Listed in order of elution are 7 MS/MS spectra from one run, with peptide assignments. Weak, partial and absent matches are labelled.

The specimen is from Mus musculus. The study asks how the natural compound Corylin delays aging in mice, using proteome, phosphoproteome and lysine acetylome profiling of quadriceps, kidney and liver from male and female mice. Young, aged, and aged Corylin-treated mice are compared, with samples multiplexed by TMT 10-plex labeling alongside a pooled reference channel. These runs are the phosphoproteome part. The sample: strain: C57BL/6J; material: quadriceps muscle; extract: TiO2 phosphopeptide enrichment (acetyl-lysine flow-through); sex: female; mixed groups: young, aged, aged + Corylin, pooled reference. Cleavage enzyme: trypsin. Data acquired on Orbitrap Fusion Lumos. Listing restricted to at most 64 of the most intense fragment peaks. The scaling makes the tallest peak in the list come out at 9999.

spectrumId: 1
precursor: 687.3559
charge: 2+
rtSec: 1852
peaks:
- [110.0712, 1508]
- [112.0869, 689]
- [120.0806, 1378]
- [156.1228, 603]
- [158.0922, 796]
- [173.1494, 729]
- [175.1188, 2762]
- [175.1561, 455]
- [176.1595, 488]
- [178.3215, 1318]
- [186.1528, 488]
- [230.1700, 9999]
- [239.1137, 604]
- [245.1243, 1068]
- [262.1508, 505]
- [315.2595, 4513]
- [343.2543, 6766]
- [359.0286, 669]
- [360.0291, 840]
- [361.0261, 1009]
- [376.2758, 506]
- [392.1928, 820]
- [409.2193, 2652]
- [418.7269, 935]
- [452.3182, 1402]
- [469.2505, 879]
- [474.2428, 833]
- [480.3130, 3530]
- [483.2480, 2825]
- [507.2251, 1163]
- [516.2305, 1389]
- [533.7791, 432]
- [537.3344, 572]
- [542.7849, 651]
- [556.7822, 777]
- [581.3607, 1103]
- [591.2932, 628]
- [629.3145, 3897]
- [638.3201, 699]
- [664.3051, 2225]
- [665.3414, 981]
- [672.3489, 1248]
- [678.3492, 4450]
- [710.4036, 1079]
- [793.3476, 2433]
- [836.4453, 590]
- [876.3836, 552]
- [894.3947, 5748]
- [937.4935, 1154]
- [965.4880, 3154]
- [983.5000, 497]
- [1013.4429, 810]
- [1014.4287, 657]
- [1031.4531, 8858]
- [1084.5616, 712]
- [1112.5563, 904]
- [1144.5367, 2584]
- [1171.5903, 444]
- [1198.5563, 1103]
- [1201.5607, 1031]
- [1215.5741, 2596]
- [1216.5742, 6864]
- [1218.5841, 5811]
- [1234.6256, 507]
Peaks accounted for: {"230.1700": "whole tag", "1031.4531": "y9", "343.2543": "b1", "894.3947": "y8", "315.2595": "a1", "678.3492": "precursor-H2O^2", "480.3130": "b2", "965.4880": "b7", "483.2480": "b7^2", "175.1188": "y1", "409.2193": "y3", "793.3476": "y7", "664.3051": "y6", "110.0712": "imm. H", "452.3182": "a2", "516.2305": "y9^2", "120.0806": "imm. F", "507.2251": "y9-H2O^2", "937.4935": "a7", "581.3607": "b3", "710.4036": "b4", "245.1243": "y2-NH3", "418.7269": "b6^2", "1112.5563": "b8", "474.2428": "b7-H2O^2", "392.1928": "y3-NH3", "1013.4429": "y9-H2O", "158.0922": "y1-NH3", "556.7822": "b8^2", "1084.5616": "a8", "112.0869": "imm. R-NH3", "1014.4287": "y9-NH3", "591.2932": "b9-H2O^2", "239.1137": "int HT", "836.4453": "b6", "876.3836": "y8-H2O", "262.1508": "y2"}
Leading candidate: (tmt)-LHTES(-h2o)GEFSR
How sure: good
Elemental formula: C57[13C]4H93N16[15N]O19; Cleavages seen: 8 of 9

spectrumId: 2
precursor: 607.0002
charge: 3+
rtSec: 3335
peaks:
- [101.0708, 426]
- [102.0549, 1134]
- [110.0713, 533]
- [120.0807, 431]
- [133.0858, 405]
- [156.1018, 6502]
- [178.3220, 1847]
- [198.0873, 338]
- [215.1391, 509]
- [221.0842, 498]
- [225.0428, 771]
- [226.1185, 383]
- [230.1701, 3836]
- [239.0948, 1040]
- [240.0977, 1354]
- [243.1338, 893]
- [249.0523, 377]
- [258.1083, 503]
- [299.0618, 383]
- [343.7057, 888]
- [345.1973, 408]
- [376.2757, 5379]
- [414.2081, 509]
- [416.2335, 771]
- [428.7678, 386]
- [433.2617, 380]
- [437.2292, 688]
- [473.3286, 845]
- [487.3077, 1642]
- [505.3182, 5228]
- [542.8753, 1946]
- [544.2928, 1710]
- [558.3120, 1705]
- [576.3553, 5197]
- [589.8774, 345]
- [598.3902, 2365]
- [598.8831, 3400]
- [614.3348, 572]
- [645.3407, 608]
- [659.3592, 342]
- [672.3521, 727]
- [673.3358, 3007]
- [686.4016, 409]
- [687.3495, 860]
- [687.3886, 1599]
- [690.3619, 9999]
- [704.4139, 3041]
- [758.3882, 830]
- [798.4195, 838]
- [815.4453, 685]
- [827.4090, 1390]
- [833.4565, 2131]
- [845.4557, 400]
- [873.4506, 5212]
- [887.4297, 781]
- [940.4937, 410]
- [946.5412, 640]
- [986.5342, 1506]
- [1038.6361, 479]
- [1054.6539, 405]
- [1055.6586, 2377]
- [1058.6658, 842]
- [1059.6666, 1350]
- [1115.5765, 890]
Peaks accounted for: {"376.2757": "y1", "505.3182": "y2", "873.4506": "b5", "576.3553": "y3", "230.1701": "whole tag", "704.4139": "y4", "673.3358": "b4", "833.4565": "y5", "544.2928": "b3", "487.3077": "y2-H2O", "687.3886": "y4-NH3", "986.5342": "b6", "240.0977": "int QE-H2O", "102.0549": "imm. E", "243.1338": "int LE", "1115.5765": "b7", "343.7057": "y4-H2O^2", "416.2335": "b2", "437.2292": "b5^2", "815.4453": "y5-H2O", "946.5412": "y6", "645.3407": "a4", "215.1391": "int LE-CO", "258.1083": "int QE", "101.0708": "imm. Q", "686.4016": "y4-H2O", "345.1973": "b1", "845.4557": "a5"}
Leading candidate: (tmt)-DAQEK(lac)LEQAEK(tmt)
How sure: fair

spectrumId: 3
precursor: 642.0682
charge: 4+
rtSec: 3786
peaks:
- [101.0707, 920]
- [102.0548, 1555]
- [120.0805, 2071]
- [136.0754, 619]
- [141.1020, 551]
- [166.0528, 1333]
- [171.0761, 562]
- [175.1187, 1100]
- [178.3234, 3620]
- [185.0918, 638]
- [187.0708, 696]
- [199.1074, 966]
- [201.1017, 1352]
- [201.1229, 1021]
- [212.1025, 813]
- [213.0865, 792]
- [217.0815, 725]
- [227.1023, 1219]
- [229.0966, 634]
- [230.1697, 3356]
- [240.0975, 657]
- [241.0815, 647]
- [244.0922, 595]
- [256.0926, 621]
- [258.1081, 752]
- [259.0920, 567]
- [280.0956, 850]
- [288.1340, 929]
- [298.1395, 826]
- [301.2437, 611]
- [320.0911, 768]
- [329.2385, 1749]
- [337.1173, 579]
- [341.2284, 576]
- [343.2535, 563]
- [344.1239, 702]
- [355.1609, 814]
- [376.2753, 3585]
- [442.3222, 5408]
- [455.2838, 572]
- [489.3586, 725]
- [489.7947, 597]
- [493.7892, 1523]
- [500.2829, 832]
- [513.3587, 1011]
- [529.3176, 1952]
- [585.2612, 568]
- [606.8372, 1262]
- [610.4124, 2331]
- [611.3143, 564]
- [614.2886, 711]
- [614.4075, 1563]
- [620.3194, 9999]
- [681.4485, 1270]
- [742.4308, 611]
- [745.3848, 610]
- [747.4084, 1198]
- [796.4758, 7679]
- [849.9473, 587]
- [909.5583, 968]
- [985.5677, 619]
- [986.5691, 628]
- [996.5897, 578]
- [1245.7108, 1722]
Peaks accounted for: {"796.4758": "b6", "442.3222": "b2", "230.1697": "whole tag", "610.4124": "b4", "329.2385": "b1", "102.0548": "imm. E", "166.0528": "y1", "681.4485": "b5", "909.5583": "b7", "101.0707": "imm. Q", "280.0956": "y2", "355.1609": "int PAAD", "320.0911": "y3-NH3", "258.1081": "int AAD", "301.2437": "a1", "337.1173": "y3", "996.5897": "b8"}
Leading candidate: (tmt)-VIPAADLSEQISTAGTEASGTGNM(ox)
How sure: good
Elemental formula: C103[13C]4H178N27[15N]O42S; Cleavages seen: 10 of 23

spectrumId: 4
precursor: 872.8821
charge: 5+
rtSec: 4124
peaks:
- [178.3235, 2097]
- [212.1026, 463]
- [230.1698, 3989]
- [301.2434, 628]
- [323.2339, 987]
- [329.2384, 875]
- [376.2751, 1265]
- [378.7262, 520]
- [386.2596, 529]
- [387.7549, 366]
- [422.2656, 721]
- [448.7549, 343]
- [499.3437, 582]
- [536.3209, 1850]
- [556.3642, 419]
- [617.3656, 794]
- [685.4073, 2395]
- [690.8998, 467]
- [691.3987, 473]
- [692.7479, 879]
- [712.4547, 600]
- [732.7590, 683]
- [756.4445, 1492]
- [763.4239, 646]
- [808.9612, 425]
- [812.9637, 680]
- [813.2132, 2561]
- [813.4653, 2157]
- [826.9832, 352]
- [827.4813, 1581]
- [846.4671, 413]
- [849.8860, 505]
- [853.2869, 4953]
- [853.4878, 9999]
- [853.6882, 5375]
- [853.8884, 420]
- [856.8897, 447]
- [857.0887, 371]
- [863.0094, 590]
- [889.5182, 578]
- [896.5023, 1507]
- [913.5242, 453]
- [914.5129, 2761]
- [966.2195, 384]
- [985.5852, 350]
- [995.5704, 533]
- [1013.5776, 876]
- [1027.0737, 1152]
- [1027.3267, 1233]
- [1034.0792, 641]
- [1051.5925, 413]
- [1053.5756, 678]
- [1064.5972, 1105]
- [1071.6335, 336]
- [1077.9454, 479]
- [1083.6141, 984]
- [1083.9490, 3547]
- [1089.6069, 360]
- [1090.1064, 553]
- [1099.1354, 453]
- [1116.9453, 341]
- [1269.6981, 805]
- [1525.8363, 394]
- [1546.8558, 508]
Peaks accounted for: {"230.1698": "whole tag", "914.5129": "b8", "685.4073": "b5", "536.3209": "y7-H3PO4^2", "827.4813": "b7", "896.5023": "b8-H2O", "756.4445": "b6", "376.2751": "y1", "323.2339": "y3^2", "1013.5776": "b9", "329.2384": "b1", "422.2656": "y5-H3PO4^2", "763.4239": "y11-H3PO4^2", "301.2434": "a1", "712.4547": "int PGTVK(tmt)", "499.3437": "b3", "995.5704": "b9-H2O", "386.2596": "b2", "556.3642": "b4", "1525.8363": "y11-H3PO4", "387.7549": "y4^2", "985.5852": "a9", "1071.6335": "y7-H3PO4"}
Leading candidate: (tmt)-VGLGEAASVPGTVK(tmt)PEDK(tmt)LEAPELDLDS(ph)ELRK(tmt) selected as M+1
How sure: firm
Elemental formula: C178[13C]16H325N42[15N]4O63P; Cleavages seen: 12 of 31

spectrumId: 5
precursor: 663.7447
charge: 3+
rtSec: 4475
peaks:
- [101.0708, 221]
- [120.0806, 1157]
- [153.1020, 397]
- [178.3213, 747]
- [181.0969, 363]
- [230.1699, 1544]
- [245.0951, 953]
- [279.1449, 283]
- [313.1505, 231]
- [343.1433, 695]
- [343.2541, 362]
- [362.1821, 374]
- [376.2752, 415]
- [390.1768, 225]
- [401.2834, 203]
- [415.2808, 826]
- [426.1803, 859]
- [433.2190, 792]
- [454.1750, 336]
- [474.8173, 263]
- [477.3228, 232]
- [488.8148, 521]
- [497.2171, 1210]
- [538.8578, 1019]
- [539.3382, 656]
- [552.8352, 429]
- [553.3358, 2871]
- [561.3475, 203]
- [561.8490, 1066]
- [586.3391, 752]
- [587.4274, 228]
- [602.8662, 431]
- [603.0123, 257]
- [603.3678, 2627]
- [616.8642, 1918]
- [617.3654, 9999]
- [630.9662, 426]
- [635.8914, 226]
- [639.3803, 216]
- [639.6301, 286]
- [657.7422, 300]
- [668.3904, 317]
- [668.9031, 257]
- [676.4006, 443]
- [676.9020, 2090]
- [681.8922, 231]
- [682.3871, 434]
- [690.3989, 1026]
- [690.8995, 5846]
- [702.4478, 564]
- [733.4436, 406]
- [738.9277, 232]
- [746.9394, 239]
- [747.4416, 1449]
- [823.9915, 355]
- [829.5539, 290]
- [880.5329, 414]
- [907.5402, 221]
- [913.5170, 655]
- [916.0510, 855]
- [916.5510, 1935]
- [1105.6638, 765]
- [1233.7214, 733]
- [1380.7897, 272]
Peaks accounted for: {"230.1699": "whole tag", "538.8578": "y5^2", "586.3391": "b3", "913.5170": "b6", "702.4478": "y8^2", "376.2752": "y1", "343.2541": "b1", "823.9915": "y10^2", "657.7422": "precursor-H2O^3", "477.3228": "y2", "635.8914": "b7^2", "101.0708": "imm. Q"}
Leading candidate: (tmt)-LQDLVDK(tmt)LQ(deam)TK(tmt)
How sure: fair

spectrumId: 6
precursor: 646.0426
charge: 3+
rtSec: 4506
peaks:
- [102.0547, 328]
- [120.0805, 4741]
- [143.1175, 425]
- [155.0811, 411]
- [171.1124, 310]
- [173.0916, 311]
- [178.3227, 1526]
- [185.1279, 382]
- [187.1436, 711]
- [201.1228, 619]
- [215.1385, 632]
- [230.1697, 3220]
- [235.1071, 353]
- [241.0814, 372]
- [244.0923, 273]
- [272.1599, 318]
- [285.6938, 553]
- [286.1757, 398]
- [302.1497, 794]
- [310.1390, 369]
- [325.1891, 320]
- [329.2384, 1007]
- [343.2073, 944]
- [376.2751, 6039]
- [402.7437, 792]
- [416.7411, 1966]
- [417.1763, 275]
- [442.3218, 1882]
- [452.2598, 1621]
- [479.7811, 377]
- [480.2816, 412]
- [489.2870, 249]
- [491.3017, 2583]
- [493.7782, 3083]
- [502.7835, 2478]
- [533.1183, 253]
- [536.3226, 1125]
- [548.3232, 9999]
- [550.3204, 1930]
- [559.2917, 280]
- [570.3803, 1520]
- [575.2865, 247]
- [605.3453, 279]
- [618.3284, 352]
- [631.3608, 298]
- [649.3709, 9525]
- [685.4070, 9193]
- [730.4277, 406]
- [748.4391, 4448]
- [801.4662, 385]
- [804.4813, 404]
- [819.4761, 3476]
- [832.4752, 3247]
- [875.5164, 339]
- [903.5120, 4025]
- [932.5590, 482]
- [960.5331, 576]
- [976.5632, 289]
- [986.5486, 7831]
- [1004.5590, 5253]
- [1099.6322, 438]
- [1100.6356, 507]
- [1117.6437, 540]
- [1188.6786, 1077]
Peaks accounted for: {"548.3232": "y3", "649.3709": "y4", "685.4070": "b4", "986.5486": "b7-H2O", "376.2751": "y1", "1004.5590": "b7", "120.0805": "imm. F", "748.4391": "y5", "903.5120": "b6", "819.4761": "y6", "832.4752": "b5", "230.1697": "whole tag", "491.3017": "y2", "442.3218": "b2", "570.3803": "b3", "1188.6786": "b9", "329.2384": "b1", "187.1436": "int TI-CO", "215.1385": "int TI", "201.1228": "int VT", "1117.6437": "b8", "1100.6356": "b8-H2O 13C", "932.5590": "y7", "1099.6322": "b8-H2O", "143.1175": "int AV-CO", "155.0811": "int AT-H2O", "730.4277": "y5-H2O", "804.4813": "a5", "286.1757": "int ATI", "801.4662": "y6-H2O", "185.1279": "int IA", "875.5164": "a6", "325.1891": "y4^2", "272.1599": "int AVT", "173.0916": "int AT", "171.1124": "int AV", "631.3608": "y4-H2O", "976.5632": "a7", "244.0923": "int QD"}
Leading candidate: (tmt)-VIQDFATIAVTGDK(tmt)
How sure: fair

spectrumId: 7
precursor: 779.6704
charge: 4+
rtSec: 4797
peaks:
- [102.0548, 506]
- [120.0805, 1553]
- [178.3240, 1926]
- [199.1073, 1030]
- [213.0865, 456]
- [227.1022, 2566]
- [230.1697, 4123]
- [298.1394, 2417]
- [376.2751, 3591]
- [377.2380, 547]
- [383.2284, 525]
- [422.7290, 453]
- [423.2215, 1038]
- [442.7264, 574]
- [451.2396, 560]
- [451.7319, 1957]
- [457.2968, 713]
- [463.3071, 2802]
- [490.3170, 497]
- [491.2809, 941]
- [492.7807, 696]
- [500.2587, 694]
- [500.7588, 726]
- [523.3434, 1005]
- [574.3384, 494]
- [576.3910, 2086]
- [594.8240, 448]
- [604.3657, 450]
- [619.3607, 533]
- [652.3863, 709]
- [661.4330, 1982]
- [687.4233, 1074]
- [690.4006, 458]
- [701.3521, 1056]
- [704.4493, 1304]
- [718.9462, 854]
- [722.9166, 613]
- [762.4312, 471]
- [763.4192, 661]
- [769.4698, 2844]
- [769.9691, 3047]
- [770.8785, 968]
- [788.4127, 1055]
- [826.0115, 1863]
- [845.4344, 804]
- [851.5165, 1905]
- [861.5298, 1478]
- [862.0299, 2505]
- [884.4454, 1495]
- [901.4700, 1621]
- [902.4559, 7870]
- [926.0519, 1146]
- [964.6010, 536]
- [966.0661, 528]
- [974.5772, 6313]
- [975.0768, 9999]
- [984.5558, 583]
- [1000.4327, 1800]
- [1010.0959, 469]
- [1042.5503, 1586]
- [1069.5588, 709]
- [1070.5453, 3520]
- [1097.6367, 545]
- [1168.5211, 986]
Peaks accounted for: {"975.0768": "y13^2 13C", "902.4559": "b7-H3PO4", "974.5772": "y13^2", "230.1697": "whole tag", "376.2751": "y1", "1070.5453": "b9-H3PO4", "769.9691": "y9^2 13C", "769.4698": "y9^2", "463.3071": "y2", "227.1022": "int PE", "862.0299": "y11^2 13C", "298.1394": "int APE", "576.3910": "y3", "661.4330": "y7^2", "851.5165": "y5", "826.0115": "y10^2", "1000.4327": "b7", "120.0805": "imm. F", "861.5298": "y11^2", "704.4493": "y4", "926.0519": "y12^2", "687.4233": "y4-NH3", "788.4127": "b5-H3PO4", "199.1073": "int PE-CO", "1168.5211": "b9", "491.2809": "b2", "718.9462": "y8^2", "845.4344": "b6-H3PO4", "377.2380": "b1", "964.6010": "y6", "966.0661": "y13-NH3^2", "102.0548": "imm. E", "574.3384": "int TDK(tmt)", "1010.0959": "y14^2", "604.3657": "b3"}
Leading candidate: (tmt)-FNIS(ph)N(deam)GGPAPEAITDK(tmt)IFQISK(tmt)
How sure: good
Elemental formula: C130[13C]12H227N29[15N]3O43P; Cleavages seen: 18 of 21